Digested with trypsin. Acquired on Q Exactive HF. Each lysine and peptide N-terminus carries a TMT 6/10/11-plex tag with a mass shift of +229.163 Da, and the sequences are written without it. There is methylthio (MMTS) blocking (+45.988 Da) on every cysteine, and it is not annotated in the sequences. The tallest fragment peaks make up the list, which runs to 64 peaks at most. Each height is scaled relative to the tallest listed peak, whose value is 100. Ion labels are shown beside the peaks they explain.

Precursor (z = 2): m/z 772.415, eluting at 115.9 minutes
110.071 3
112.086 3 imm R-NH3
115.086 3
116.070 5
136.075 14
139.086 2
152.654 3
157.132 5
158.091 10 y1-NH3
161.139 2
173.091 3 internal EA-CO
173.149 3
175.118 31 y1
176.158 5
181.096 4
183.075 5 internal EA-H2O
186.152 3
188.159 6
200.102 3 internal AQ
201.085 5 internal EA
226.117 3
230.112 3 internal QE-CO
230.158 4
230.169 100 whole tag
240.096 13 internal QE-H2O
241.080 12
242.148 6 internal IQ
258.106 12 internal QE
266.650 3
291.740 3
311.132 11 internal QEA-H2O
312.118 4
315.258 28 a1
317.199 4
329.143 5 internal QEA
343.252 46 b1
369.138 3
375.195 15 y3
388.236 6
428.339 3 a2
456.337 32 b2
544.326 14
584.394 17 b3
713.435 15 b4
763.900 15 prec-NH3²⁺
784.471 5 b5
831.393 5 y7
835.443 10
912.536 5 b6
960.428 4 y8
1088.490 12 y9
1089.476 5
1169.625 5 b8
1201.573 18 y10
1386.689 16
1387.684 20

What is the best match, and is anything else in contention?
LIQEAQQEAER [near certain]

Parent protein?
Ubiquitin-associated protein 1 (Ubap1, Q5XIS7, Rattus norvegicus), residues 71 to 81.

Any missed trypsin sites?
No missed sites.